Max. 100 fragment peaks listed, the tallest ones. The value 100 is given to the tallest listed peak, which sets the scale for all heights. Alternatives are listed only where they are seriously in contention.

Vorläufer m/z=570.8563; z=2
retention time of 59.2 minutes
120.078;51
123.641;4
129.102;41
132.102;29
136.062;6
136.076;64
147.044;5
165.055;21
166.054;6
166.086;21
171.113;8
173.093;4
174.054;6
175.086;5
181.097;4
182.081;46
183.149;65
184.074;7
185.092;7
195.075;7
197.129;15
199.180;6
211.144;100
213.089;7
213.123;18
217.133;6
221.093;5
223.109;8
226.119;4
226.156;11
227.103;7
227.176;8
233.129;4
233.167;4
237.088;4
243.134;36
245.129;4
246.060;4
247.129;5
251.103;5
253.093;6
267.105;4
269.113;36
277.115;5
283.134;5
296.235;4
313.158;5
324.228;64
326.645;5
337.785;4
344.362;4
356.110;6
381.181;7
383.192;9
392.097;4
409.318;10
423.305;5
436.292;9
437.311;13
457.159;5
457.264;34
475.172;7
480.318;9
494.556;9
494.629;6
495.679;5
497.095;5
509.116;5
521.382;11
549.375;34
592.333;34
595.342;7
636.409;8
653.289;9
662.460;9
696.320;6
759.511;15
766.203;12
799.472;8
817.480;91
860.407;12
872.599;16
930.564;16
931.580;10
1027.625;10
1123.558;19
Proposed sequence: LPLPKPLISY
Match confidence: 0.99
Other contenders: -
Modified residues: none; Formula: C57H93N11O13; Precursor error: +2.3 ppm; Share of listed intensity explained: 52%; Cleavages seen: 7 of 9; Organism: Homo sapiens
Ions assigned: 136.076 immonium Y, 182.081 y1+, 183.149 a2+, 199.180 LI-CO internal, 211.144 b2+, 226.156 PK internal, 227.176 LI internal, 251.103 y2-H2O+, 269.113 y2+, 296.235 a3+, 324.228 b3+, 436.292 PLPK internal, 480.318 b9++, 521.382 a5+, 549.375 b5+, 592.333 y5+, 636.409 PKPLIS internal, 759.511 b7+, 799.472 y7-H2O+, 817.480 y7+, 872.599 b8+, 930.564 y8+, 1027.625 y9+

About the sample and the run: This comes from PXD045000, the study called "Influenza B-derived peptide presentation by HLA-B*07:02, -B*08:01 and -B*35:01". Taxonomy: Homo sapiens. The sample: strain: C1R.B*35:01; material: B-lymphoblastoid cells; genotype: transfected with HLA-B*35:01; treatment: uninfected; extract: HLA class I peptides immunopurified with W6/32 antibody; fraction: pool 8. The peptides went into the measurement without being digested by a protease. Recorded on Q Exactive.